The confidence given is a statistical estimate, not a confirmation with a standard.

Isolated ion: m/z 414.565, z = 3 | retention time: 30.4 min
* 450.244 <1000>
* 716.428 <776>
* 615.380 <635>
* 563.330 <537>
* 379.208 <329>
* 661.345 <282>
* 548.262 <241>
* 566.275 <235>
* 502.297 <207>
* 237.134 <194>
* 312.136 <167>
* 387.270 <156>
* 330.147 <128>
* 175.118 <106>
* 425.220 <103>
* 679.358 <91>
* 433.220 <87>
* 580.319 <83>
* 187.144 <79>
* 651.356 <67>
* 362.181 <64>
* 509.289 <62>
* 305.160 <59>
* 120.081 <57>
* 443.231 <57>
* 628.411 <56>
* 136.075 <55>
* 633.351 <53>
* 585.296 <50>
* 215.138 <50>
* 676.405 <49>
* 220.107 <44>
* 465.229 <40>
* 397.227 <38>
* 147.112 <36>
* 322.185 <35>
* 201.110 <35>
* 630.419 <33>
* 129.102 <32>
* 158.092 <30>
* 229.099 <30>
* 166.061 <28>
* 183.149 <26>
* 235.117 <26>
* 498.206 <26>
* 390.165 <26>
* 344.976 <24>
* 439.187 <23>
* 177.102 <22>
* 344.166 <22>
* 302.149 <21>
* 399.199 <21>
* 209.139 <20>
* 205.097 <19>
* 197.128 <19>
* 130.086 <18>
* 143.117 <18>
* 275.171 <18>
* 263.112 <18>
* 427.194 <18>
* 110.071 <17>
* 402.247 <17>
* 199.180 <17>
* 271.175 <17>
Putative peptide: VHPMTIIAGFR - 99%
Modifications: none
Calculated mass: 1240.6750 Da
Bonds covered: 8 of 10
Source protein: CCT-beta (PPAR00522_LOCUS9450, A0A7S0UYV1)
Observed mass: 1240.673 Da
Interpreted peaks: y1 (175.118); y2 (322.185); y3 (379.208); y4 (450.244); y5 (563.330); b2 (237.134); b4 (465.229); b5 (566.275); b6 (679.358); y1-NH3 (158.092); y2-NH3 (305.160); y3-NH3 (362.181); y4-NH3 (433.220); b5-H2O (548.262); b6-H2O (661.345); a2 (209.139); int. GF-CO (177.102); int. TI-CO (187.144); int. TI-H2O (197.128); int. GF (205.097); int. TI (215.138); int. PM (229.099); int. HP (235.117); int. PMT-H2O (312.136); int. PMT (330.147); int. PMTI (443.231); imm(H) (110.071); imm(F) (120.081)

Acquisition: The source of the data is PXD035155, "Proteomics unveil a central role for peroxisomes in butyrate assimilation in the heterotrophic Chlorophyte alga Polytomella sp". The sample was obtained from Polytomella sp. SAG 198.80. Sample conditions: strain: SAG 198.80; material: cells; medium: HBP medium with butyrate (1 gC/L); time: exponential growth phase. Enzymatic digestion was performed using trypsin. Analysis was carried out on Q Exactive HF.